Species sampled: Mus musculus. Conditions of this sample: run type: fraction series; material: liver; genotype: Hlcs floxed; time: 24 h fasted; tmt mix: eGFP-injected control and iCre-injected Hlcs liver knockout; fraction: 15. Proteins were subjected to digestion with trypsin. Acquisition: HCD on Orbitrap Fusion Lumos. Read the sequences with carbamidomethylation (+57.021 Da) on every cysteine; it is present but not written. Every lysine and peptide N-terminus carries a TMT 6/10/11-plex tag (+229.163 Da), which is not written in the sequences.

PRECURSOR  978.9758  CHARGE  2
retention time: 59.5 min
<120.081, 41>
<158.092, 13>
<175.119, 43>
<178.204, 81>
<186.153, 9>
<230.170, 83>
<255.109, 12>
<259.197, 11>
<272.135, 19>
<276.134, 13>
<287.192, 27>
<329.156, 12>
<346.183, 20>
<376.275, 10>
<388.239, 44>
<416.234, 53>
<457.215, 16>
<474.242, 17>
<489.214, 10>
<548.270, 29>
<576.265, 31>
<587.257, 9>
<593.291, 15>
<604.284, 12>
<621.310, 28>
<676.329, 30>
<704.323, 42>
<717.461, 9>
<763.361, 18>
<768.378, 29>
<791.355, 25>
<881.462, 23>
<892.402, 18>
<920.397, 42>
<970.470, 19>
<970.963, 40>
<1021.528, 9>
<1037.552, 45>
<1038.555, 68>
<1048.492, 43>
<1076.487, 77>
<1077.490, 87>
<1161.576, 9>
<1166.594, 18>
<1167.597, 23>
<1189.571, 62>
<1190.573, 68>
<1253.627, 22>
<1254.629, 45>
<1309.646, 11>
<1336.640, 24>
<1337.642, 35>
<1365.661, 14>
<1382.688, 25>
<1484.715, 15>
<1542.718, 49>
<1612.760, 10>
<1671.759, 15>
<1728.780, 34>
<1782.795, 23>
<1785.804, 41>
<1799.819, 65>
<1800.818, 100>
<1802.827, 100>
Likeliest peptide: GECQSEGVLFFQGNR - 99%
Calculated monoisotopic mass: 1955.9363 Da
Error: +0.4 ppm
Backbone bonds with an ion: 12 of 14
Precursor neutral mass: 1955.937 Da
Annotated peaks: y(1)+ = 175.119 | y(3)+ = 346.183 | y(4)+ = 474.242 | y(5)+ = 621.310 | y(6)+ = 768.378 | y(7)+ = 881.462 | y(9)+ = 1037.552 | y(10)+ = 1166.594 | y(11)+ = 1253.627 | b(1)+ = 287.192 | b(2)+ = 416.234 | b(3)+ = 576.265 | b(4)+ = 704.323 | b(5)+ = 791.355 | b(6)+ = 920.397 | b(8)+ = 1076.487 | b(9)+ = 1189.571 | b(10)+ = 1336.640 | y(1)-NH3+ = 158.092 | y(2)-NH3+ = 272.135 | y(3)-NH3+ = 329.156 | y(4)-NH3+ = 457.215 | y(5)-NH3+ = 604.284 | a(1)+ = 259.197 | a(2)+ = 388.239 | a(3)+ = 548.270 | a(4)+ = 676.329 | a(5)+ = 763.361 | a(6)+ = 892.402 | a(8)+ = 1048.492 | a(9)+ = 1161.576 | precursor-NH3++ = 970.470 | internal FQ = 276.134 | imm. F = 120.081 | intact tag = 230.170 | precursor-NH3++ M+1 = 970.963 | b(8)+ M+1 = 1077.490 | y(10)+ M+1 = 1167.597 | b(9)+ M+1 = 1190.573 | b(10)+ M+1 = 1337.642